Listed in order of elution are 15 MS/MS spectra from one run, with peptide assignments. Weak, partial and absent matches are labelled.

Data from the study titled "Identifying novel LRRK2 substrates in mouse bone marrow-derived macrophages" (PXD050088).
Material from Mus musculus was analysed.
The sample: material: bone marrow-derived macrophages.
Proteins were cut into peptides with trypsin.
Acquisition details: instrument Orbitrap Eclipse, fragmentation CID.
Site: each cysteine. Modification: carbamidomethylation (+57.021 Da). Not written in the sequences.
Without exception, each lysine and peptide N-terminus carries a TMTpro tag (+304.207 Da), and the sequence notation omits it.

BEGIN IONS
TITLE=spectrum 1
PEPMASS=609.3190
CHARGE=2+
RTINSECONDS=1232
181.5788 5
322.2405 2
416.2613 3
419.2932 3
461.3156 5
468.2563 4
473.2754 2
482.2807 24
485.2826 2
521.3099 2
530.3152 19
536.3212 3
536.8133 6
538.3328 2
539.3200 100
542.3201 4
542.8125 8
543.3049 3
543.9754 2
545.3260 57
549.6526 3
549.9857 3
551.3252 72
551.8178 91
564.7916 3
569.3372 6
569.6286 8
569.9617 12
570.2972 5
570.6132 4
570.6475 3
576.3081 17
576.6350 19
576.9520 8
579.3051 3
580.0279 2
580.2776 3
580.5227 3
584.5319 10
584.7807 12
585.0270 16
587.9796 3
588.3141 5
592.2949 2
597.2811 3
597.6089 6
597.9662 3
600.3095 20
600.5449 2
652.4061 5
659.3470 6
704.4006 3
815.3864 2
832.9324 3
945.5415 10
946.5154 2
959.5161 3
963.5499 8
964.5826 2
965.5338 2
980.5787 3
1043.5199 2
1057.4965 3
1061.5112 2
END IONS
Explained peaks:
416.2613 → y3+
461.3156 → b1+
473.2754 → b6-H3PO4++
485.2826 → y4-H3PO4+
600.3095 → p-H2O++
659.3470 → y6-H3PO4+
704.4006 → b4-H3PO4+
945.5415 → b6-H3PO4+
1043.5199 → b6+
Plausible peptides: {"RSSS[+79.9663]LQR": 0.70, "RSS[+79.9663]SLQR": 0.10, "RS[+79.9663]SSLQR": 0.10}
The fragments leave the site open.

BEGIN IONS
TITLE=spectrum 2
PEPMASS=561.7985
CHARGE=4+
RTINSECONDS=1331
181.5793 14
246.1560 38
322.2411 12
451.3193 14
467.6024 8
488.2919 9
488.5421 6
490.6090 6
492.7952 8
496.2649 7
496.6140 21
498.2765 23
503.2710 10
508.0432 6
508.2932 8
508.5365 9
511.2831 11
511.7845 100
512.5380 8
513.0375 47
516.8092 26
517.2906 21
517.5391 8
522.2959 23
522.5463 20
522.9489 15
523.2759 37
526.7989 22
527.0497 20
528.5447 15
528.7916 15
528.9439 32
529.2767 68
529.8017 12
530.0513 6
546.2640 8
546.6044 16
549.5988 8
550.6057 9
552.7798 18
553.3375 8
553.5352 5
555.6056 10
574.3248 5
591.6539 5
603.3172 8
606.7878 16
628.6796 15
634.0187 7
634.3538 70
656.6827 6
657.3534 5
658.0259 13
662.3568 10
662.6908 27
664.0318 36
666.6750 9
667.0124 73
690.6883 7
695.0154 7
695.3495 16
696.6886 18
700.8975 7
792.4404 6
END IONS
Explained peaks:
246.1560 → y2+
467.6024 → y9+++
496.6140 → y10+++
508.2932 → y6-NH3++
516.8092 → y6++
574.3248 → y7++
591.6539 → b9+++
606.7878 → b7++
667.0124 → b11+++
690.6883 → b12+++
700.8975 → y9++
Plausible peptides: {"S[+79.9663]RESPRDQKPEAR": 0.50, "SRES[+79.9663]PRDQKPEAR": 0.45}
The fragments leave the site open.

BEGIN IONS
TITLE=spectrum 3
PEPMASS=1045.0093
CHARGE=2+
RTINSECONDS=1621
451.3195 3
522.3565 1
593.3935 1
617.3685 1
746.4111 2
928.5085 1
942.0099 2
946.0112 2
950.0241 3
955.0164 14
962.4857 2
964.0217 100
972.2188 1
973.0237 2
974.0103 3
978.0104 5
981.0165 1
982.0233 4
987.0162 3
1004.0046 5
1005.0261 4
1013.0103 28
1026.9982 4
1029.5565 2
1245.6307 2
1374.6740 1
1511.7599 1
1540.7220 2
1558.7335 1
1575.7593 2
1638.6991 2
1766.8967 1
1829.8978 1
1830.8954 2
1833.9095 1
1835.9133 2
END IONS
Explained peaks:
451.3195 → y1+
522.3565 → y2+
593.3935 → y3+
617.3685 → b3-H3PO4+
746.4111 → b4-H3PO4+
928.5085 → y6+
962.4857 → b6-H3PO4+
1013.0103 → p-CH4SO++
1029.5565 → y7+
1245.6307 → y9+
1374.6740 → y10+
1540.7220 → b12-H3PO4+
1638.6991 → b12+
Plausible peptides: {"S[+79.9663]RSESETSTM[+15.9949]AAK": 0.50, "SRS[+79.9663]ESETSTM[+15.9949]AAK": 0.40}
The fragments leave the site open.

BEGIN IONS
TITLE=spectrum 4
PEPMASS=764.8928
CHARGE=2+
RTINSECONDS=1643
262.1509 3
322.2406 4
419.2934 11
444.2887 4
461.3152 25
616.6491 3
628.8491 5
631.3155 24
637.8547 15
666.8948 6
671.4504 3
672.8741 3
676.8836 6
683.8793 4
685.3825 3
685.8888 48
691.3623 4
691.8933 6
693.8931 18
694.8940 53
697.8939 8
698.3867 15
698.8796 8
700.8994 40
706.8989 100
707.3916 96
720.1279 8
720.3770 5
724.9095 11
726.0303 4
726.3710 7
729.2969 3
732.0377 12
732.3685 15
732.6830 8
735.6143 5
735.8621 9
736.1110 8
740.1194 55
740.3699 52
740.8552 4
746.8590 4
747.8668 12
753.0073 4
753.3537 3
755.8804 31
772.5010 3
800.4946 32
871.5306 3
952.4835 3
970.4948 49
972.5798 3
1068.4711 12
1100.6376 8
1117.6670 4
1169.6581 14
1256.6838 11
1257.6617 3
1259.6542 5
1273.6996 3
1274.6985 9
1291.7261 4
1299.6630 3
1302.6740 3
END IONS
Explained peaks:
262.1509 → y2+
461.3152 → b1+
628.8491 → b9-H3PO4++
631.3155 → y6-H3PO4+
671.4504 → b3+
729.2969 → y6+
772.5010 → a4+
800.4946 → b4+
871.5306 → b5+
970.4948 → y9-H3PO4+
972.5798 → b6+
1068.4711 → y9+
1100.6376 → b7+
1169.6581 → b8-H3PO4+
1256.6838 → b9-H3PO4+
Plausible peptides: {"RPLEATQS[+79.9663]SR": 0.80, "RPLEATQSS[+79.9663]R": 0.20}
The fragments leave the site open.

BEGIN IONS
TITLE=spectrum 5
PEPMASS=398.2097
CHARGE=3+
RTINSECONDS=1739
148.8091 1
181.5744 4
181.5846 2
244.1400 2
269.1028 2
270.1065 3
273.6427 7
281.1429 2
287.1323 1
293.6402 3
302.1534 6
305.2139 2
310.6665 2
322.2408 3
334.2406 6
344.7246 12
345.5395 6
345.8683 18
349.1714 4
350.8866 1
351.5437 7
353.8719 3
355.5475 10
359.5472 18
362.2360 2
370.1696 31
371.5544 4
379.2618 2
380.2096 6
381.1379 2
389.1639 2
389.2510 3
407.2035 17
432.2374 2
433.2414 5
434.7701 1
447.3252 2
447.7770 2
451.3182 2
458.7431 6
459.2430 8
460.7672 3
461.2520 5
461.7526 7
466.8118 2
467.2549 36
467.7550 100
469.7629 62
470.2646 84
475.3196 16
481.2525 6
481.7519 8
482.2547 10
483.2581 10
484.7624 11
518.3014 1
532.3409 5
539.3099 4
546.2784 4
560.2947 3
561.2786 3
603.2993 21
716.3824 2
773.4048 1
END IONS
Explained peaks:
244.1400 → y2-H3PO4+
305.2139 → tag ion
310.6665 → y5-H3PO4++
334.2406 → a1+
344.7246 → b4++
362.2360 → b1+
407.2035 → y3-H3PO4+
447.3252 → a2+
460.7672 → b6-H3PO4++
475.3196 → b2+
532.3409 → b3+
Plausible peptides: {"GIGRYS[+79.9663]R": 0.90}
Modifications: phosphorylation on S6
Elemental formula: C42[13C]7H83N14[15N]2O16P
Backbone bonds with an ion: 4 of 6

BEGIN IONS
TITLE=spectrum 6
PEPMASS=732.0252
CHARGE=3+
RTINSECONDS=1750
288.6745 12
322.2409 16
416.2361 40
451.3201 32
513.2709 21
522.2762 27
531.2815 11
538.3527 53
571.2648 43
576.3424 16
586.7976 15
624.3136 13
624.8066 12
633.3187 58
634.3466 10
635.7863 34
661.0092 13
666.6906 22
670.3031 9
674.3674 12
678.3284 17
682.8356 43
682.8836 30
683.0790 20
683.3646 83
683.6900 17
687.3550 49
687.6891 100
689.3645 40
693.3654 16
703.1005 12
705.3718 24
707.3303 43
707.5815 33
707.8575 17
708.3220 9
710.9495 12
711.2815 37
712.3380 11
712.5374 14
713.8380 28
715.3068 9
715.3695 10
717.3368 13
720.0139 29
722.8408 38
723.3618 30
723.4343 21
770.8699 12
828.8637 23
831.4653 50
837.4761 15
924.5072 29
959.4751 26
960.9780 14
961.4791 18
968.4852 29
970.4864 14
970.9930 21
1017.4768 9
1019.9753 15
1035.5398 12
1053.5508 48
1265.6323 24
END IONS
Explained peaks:
288.6745 → b2++
416.2361 → b5-H3PO4++
451.3201 → y1+
522.2762 → b7-H3PO4++
538.3527 → y2+
571.2648 → b7++
576.3424 → b2+
586.7976 → b8-H3PO4++
624.3136 → y9-H2O++
624.8066 → y9-NH3++
633.3187 → y9++
635.7863 → b8++
670.3031 → b9-H2O++
723.4343 → y4+
828.8637 → b12++
831.4653 → b5-H3PO4+
837.4761 → y5+
924.5072 → y6+
1035.5398 → y7-H2O+
1053.5508 → y7+
1265.6323 → y9+
Plausible peptides: {"RDVSS[+79.9663]PDESNGQSK": 0.95}
Modifications: phosphorylation on S5
Elemental formula: C74[13C]14H147N22[15N]4O36P
Backbone bonds with an ion: 8 of 13

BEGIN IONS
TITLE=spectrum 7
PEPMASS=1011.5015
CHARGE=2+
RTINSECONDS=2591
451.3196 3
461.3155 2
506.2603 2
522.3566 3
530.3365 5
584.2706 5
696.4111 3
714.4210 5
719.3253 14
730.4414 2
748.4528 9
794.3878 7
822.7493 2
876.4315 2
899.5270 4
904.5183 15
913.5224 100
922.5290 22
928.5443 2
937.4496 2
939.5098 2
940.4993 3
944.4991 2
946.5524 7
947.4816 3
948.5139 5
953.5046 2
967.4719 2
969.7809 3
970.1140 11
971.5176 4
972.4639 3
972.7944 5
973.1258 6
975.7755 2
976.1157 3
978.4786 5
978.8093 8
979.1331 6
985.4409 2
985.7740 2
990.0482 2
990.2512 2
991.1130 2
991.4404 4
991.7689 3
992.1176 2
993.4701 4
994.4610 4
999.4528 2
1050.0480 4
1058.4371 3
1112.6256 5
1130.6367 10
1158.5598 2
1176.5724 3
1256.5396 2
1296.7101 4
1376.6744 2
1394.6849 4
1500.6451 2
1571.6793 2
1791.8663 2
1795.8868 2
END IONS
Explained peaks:
451.3196 → y1+
461.3155 → b1+
522.3566 → y2+
530.3365 → b2-H3PO4+
730.4414 → y4-H2O+
748.4528 → y4+
794.3878 → b4-H3PO4+
928.5443 → y6-H2O+
946.5524 → y6+
978.4786 → b6-H3PO4+
1058.4371 → b6-H2O+
1112.6256 → y8-H2O+
1130.6367 → y8+
1176.5724 → b8-H3PO4+
1256.5396 → b8-H2O+
1296.7101 → y10-H3PO4+
1376.6744 → y10-H2O+
1394.6849 → y10+
1500.6451 → b10+
1571.6793 → b11+
Plausible peptides: {"RS[+79.9663]PS[+79.9663]PSPTPEAK": 0.50, "RS[+79.9663]PSPS[+79.9663]PTPEAK": 0.45}
The fragments leave the site open.

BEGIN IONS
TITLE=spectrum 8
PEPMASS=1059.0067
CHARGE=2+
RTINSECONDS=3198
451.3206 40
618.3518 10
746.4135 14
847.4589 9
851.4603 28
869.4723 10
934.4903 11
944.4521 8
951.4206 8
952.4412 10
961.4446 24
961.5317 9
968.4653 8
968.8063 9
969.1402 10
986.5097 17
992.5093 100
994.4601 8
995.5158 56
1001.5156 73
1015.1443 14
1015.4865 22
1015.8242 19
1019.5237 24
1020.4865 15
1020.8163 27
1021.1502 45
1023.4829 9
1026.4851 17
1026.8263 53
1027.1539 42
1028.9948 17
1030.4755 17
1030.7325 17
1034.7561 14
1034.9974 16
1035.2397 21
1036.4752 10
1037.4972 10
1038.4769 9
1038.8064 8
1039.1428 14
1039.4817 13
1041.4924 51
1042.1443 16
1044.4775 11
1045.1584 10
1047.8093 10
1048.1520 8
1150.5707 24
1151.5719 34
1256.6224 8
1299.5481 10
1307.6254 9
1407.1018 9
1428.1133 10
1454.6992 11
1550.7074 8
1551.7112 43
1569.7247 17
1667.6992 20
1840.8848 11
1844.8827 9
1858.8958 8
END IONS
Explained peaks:
451.3206 → y1+
618.3518 → b3+
746.4135 → b4+
847.4589 → b5+
869.4723 → y5-H3PO4+
934.4903 → b6+
1150.5707 → b8+
1151.5719 → b8+ isotope
Plausible peptides: {"NQAQTSSESS[+79.9663]FDK": 0.45, "NQAQTSSES[+79.9663]SFDK": 0.40}
The fragments leave the site open.

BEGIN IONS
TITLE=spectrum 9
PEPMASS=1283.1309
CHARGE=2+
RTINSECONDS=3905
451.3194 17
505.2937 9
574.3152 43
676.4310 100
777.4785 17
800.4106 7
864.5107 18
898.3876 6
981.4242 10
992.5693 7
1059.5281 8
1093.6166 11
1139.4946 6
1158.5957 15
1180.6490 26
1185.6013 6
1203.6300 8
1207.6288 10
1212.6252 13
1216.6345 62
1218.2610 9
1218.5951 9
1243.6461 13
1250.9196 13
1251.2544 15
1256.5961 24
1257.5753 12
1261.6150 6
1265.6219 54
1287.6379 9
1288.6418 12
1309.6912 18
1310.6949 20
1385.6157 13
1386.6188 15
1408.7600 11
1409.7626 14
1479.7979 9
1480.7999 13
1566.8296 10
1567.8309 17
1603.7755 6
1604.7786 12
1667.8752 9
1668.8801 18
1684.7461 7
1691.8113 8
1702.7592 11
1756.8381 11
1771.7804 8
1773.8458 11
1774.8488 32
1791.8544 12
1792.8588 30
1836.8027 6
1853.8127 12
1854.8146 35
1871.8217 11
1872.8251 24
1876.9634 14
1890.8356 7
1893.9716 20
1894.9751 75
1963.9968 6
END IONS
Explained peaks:
451.3194 → y1+
505.2937 → b2+
574.3152 → b3-H3PO4+
676.4310 → y3+
777.4785 → y4+
800.4106 → b5-H3PO4+
864.5107 → y5+
898.3876 → b5+
981.4242 → b6-H2O+
992.5693 → y6+
1059.5281 → b8-H3PO4+
1093.6166 → y7+
1139.4946 → b8-H2O+
1158.5957 → b9-H3PO4+
1180.6490 → y8+
1287.6379 → b10-H3PO4+
1288.6418 → b10-H3PO4+ isotope
1309.6912 → y9+
1310.6949 → y9+ isotope
1385.6157 → b10+
1386.6188 → b10+ isotope
1408.7600 → y10+
1409.7626 → y10+ isotope
1479.7979 → y11+
1480.7999 → y11+ isotope
1566.8296 → y12+
1567.8309 → y12+ isotope
1603.7755 → b13-H3PO4+
1604.7786 → b13-H3PO4+ isotope
1667.8752 → y13+
1791.8544 → b15-H3PO4+
1871.8217 → b15-H2O+
1893.9716 → y15+
Plausible peptides: {"AES[+79.9663]PETSAVESTQSTPQK": 0.99}
Modifications: phosphorylation on S3
Elemental formula: C92[13C]14H176N23[15N]4O43P
Backbone bonds with an ion: 14 of 17

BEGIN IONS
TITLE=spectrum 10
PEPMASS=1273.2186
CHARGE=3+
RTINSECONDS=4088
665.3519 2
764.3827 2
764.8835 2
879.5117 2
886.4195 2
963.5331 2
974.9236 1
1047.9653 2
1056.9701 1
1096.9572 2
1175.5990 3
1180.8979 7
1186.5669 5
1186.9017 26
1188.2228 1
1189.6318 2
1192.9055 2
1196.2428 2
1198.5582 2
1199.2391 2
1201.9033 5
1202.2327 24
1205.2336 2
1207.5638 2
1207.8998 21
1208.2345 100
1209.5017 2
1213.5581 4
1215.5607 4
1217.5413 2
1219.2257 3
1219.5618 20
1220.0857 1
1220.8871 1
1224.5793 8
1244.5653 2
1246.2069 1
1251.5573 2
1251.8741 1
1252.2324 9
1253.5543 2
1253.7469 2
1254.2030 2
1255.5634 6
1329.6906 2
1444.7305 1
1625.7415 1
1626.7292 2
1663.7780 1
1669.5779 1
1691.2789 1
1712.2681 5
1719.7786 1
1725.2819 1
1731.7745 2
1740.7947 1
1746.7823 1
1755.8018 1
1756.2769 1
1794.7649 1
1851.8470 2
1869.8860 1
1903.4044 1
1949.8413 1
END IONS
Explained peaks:
665.3519 → y8++
764.3827 → y10-H3PO4++
764.8835 → y10-H3PO4++ isotope
886.4195 → y12-H3PO4++
963.5331 → b7+
974.9236 → b15++
1047.9653 → b17-H3PO4++
1096.9572 → b17++
1189.6318 → b9+
1329.6906 → y8+
1444.7305 → y9+
1625.7415 → y10+
Plausible peptides: {"GLM[+15.9949]AGGRPEGQYS[+79.9663]EDEDT[+79.9663]DTEEYREAK": 0.65, "GLM[+15.9949]AGGRPEGQY[+79.9663]SEDEDT[+79.9663]DTEEYREAK": 0.20}
The fragments leave the site open.

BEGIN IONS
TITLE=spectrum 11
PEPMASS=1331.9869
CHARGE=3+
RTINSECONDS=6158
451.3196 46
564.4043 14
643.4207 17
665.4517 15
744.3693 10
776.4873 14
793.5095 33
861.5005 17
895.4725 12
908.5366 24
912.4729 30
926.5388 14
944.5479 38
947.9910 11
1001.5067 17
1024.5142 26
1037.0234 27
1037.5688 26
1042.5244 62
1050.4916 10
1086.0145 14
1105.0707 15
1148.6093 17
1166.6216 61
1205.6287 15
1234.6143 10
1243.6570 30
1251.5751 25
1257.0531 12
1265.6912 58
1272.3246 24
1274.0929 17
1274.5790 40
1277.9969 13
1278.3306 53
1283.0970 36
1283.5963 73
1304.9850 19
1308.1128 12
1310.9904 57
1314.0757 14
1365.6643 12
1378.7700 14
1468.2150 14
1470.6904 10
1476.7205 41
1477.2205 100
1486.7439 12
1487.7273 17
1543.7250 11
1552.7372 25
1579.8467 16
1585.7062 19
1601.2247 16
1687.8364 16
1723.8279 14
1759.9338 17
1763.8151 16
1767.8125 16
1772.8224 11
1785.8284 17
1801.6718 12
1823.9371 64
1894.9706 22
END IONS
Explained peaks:
451.3196 → y1+
564.4043 → y2+
643.4207 → b3-H3PO4+
665.4517 → y3+
744.3693 → b11-H3PO4++
776.4873 → y4-NH3+
793.5095 → y4+
895.4725 → b5-H2O+
908.5366 → y5+
912.4729 → y13++
944.5479 → b6-H3PO4+
947.9910 → y14++
1001.5067 → b16-H3PO4++
1024.5142 → b6-H2O+
1037.0234 → b17-H3PO4++
1042.5244 → b6+
1050.4916 → b16++
1086.0145 → b17++
1105.0707 → y17++
1148.6093 → y7-H2O+
1166.6216 → y7+
1243.6570 → b9-H3PO4+
1251.5751 → b20++
1265.6912 → y8+
1378.7700 → y9+
1468.2150 → y24-NH3++
1470.6904 → b10+
1476.7205 → y24++
1477.2205 → y24++ isotope
1487.7273 → b11-H3PO4+
1543.7250 → b25++
1579.8467 → y11+
1585.7062 → b11+
1601.2247 → b26++
1687.8364 → b13-H3PO4+
1759.9338 → y13-CH4SO+
1763.8151 → b29-NH3++
1767.8125 → b13-H2O+
1785.8284 → b13+
1823.9371 → y13+
1894.9706 → y14+
Plausible peptides: {"RLS[+79.9663]ATEPSDEDTVSLNAPM[+15.9949]SNIVEEDQTIK": 0.95}
Modifications: phosphorylation on S3 and oxidation on M19
Elemental formula: C152[13C]14H276N39[15N]4O65PS
Backbone bonds with an ion: 16 of 29

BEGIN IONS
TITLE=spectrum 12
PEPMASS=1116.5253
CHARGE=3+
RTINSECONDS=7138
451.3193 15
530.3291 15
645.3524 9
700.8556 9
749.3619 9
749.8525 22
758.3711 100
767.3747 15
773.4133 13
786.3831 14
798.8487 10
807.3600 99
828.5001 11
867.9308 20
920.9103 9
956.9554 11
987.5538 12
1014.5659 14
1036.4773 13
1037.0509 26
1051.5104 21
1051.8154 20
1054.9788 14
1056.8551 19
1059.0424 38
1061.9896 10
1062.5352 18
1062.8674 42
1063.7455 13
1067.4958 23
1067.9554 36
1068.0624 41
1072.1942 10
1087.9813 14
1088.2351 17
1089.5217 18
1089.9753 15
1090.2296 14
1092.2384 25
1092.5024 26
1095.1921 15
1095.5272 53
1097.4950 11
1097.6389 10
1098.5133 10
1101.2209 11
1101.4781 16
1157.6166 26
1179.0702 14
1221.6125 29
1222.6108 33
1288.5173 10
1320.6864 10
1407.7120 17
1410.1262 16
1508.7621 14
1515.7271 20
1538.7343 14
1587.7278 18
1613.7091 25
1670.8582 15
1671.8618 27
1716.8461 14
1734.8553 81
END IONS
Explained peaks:
530.3291 → y4+
645.3524 → y5+
700.8556 → b10-H3PO4++
749.8525 → b10++
758.3711 → b11-H3PO4++
773.4133 → y6+
798.8487 → b11-NH3++
807.3600 → b11++
828.5001 → b5-H3PO4+
867.9308 → y15++
987.5538 → y8+
1054.9788 → b16-H2O++
1095.1921 → p-CH4SO+++
1095.5272 → p-CH4SO+++ isotope
1157.6166 → y10-CH4SO+
1221.6125 → y10+
1222.6108 → y10+ isotope
1320.6864 → y11+
1407.7120 → y12+
1508.7621 → y13+
1515.7271 → b11-H3PO4+
1613.7091 → b11+
1670.8582 → y15-CH4SO+
1671.8618 → y15-CH4SO+ isotope
1716.8461 → y15-H2O+
1734.8553 → y15+
Plausible peptides: {"ARLNS[+79.9663]ANEEEDPETSVSM[+15.9949]TLQDEILR": 0.90}
Modifications: phosphorylation on S5 and oxidation on M18
Elemental formula: C128[13C]7H225N36[15N]2O56PS
Backbone bonds with an ion: 10 of 25

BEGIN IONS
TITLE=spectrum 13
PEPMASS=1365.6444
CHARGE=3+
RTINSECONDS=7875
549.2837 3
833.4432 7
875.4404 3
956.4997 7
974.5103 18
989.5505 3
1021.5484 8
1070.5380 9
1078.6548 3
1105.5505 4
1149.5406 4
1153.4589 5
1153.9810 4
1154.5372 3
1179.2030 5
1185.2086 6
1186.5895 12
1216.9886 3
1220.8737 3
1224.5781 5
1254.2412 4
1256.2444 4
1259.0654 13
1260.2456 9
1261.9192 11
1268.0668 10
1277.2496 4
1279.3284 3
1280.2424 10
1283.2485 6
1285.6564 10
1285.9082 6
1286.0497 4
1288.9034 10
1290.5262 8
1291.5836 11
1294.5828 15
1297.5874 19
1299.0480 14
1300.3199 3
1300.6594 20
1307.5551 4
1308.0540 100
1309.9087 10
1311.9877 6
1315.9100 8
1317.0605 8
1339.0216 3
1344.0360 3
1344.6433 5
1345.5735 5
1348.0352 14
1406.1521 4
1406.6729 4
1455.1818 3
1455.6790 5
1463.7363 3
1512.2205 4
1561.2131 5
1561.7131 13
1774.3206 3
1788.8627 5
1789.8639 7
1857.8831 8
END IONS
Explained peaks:
549.2837 → b2+
833.4432 → y11++
875.4404 → b5+
956.4997 → b6-H2O+
974.5103 → b6+
1021.5484 → y15-H3PO4++
1070.5380 → y15++
1078.6548 → y6+
1186.5895 → b8+
1285.6564 → b9+
1455.1818 → y22++
1455.6790 → y22++ isotope
1512.2205 → y24-H3PO4++
1561.2131 → y24++
1561.7131 → y24++ isotope
1788.8627 → b14+
1789.8639 → b14+ isotope
1857.8831 → b15-H3PO4+
Plausible peptides: {"DEPQTVPDVPSFGDS[+79.9663]PPLS[+79.9663]PIDM[+15.9949]DTQERIK": 0.90}
Modifications: phosphorylation on S15, phosphorylation on S19 and oxidation on M23
Elemental formula: C159[13C]14H276N38[15N]4O65P2S
Backbone bonds with an ion: 9 of 29

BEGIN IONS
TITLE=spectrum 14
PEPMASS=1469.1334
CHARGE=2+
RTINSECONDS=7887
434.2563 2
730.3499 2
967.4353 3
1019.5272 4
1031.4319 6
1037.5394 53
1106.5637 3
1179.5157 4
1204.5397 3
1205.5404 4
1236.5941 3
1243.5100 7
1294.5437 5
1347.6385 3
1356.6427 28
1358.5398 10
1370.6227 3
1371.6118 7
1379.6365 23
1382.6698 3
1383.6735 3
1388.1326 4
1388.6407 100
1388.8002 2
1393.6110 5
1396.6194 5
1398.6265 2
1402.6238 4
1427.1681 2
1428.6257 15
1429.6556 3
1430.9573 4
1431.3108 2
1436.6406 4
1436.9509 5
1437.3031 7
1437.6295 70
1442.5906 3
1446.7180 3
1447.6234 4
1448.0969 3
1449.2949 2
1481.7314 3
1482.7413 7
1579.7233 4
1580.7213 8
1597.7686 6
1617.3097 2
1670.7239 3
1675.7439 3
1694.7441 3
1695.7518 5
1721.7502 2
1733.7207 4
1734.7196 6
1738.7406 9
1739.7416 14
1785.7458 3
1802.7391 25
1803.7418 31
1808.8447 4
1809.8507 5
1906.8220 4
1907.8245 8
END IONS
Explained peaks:
434.2563 → b1+
730.3499 → y6+
967.4353 → b6-CH4SO+
1019.5272 → y9-H2O+
1031.4319 → b6+
1037.5394 → y9+
1106.5637 → y10-H3PO4+
1179.5157 → b8-CH4SO+
1204.5397 → y10+
1205.5404 → y10+ isotope
1243.5100 → b8+
1294.5437 → b9-CH4SO+
1358.5398 → b9+
1382.6698 → y12-H3PO4+
1383.6735 → y12-H3PO4+ isotope
1393.6110 → b10-CH4SO+
1481.7314 → y13-H3PO4+
1579.7233 → y13+
1580.7213 → y13+ isotope
1694.7441 → y14+
1695.7518 → y14+ isotope
1733.7207 → b12+
1734.7196 → b12+ isotope
1802.7391 → b13-H3PO4+
1803.7418 → b13-H3PO4+ isotope
1808.8447 → y16-H3PO4+
1809.8507 → y16-H3PO4+ isotope
1906.8220 → y16+
1907.8245 → y16+ isotope
Plausible peptides: {"EEM[+15.9949]SSM[+15.9949]PDDVFES[+79.9663]PPLSASYFR": 0.90}
Modifications: oxidation on M3, oxidation on M6 and phosphorylation on S13
Elemental formula: C118[13C]7H187N26[15N]2O47PS2
Backbone bonds with an ion: 7 of 21

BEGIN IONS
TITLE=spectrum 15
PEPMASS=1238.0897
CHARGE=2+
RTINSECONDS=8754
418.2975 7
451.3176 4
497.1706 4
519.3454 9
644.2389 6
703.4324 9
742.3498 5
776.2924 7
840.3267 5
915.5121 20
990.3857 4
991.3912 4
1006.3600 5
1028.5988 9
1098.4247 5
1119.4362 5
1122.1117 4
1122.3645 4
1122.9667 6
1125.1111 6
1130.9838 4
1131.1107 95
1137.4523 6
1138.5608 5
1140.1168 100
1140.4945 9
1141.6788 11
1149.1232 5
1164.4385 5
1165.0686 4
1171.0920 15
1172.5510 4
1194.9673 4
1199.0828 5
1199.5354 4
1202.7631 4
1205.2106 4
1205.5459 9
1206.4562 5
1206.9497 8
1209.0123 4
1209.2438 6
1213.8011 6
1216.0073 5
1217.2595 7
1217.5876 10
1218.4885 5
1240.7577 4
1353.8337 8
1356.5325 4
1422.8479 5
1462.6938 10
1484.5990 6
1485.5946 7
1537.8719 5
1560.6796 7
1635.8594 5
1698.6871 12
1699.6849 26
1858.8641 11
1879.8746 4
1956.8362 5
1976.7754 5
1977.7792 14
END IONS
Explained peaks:
418.2975 → b1+
519.3454 → b2+
703.4324 → b4+
742.3498 → y7-H3PO4+
840.3267 → y7+
915.5121 → b6+
1028.5988 → b7+
1122.3645 → y9+
1137.4523 → y10-H3PO4+
1141.6788 → b8+
1240.7577 → b9+
1353.8337 → b10+
1422.8479 → b11-H3PO4+
1462.6938 → y13-H3PO4+
1537.8719 → b12-H3PO4+
1560.6796 → y13+
1635.8594 → b12+
1858.8641 → y17-H3PO4+
1956.8362 → y17+
Plausible peptides: {"LTPSPDIIVLS[+79.9663]DNEASS[+79.9663]PR": 0.75, "LTPSPDIIVLS[+79.9663]DNEAS[+79.9663]SPR": 0.20}
The fragments leave the site open.